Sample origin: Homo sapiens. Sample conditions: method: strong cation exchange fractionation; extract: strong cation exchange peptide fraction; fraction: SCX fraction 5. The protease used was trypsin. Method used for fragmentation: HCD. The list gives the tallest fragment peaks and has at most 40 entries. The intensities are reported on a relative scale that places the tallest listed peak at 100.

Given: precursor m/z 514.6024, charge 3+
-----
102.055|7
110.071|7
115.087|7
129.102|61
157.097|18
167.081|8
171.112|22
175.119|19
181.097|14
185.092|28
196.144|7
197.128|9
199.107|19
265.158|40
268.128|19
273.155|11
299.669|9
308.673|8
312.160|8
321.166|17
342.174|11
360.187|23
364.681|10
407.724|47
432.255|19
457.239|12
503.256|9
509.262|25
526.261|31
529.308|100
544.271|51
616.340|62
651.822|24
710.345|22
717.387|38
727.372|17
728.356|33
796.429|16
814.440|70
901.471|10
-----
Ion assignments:
| m/z | ion |
|---|---|
| 157.097 | int(SP-CO) |
| 167.081 | int(SP-H2O) |
| 171.112 | int(PT-CO) |
| 175.119 | y1 |
| 181.097 | int(PT-H2O) |
| 185.092 | int(SP) |
| 199.107 | int(PT) |
| 265.158 | y5^2+ |
| 273.155 | b3 |
| 299.669 | y6-H2O^2+ |
| 308.673 | y6^2+ |
| 312.160 | b7-H2O^2+ |
| 321.166 | b7^2+ |
| 342.174 | b4-H2O |
| 360.187 | b4 |
| 364.681 | b8^2+ |
| 407.724 | y8^2+ |
| 432.255 | y4 |
| 457.239 | b5 |
| 526.261 | b6-H2O |
| 529.308 | y5 |
| 544.271 | b6 |
| 616.340 | y6 |
| 710.345 | b8-H2O |
| 717.387 | y7 |
| 728.356 | b8 |
| 796.429 | y8-H2O |
| 814.440 | y8 |
| 901.471 | y9 |
Top hit: SGKSPSPSPTSPGSLR
Match confidence: 0.99
Molecular formula: C64H108N20O24; Mass error: +0.5 ppm; Matched intensity: 80%; From protein: Serine/threonine-protein kinase DCLK1 (DCLK1, O15075); Location: 327-342; Taxon: Homo sapiens; Observed mass: 1540.785 Da